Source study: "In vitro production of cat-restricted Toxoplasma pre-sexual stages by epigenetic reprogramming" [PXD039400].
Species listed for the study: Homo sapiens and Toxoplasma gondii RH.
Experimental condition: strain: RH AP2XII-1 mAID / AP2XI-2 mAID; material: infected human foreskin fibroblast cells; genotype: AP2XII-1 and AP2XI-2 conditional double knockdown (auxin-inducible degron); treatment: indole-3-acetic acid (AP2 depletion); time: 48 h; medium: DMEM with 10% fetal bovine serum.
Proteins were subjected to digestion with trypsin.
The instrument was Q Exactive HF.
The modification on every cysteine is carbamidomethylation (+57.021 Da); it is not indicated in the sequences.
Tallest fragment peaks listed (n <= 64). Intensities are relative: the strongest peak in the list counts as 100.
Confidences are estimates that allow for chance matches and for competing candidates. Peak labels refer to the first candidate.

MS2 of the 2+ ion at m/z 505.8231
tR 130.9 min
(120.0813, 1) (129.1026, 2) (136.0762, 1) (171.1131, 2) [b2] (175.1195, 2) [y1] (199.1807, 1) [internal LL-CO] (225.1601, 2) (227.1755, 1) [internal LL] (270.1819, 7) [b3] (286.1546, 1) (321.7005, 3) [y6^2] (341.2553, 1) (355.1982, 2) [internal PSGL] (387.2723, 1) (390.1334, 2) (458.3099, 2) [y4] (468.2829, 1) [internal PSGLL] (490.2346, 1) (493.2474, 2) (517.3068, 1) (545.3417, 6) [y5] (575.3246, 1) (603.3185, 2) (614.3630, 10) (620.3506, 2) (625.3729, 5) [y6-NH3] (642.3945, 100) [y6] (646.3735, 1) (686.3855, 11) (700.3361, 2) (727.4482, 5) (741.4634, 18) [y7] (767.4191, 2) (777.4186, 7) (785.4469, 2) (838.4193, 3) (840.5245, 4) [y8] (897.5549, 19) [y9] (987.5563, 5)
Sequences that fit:
#1 LGVVPSGLLR	99%
Modified residues: none
Elemental formula: C46H83N13O12
Intensity explained: 71%
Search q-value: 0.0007
Precursor neutral mass: 1009.632 Da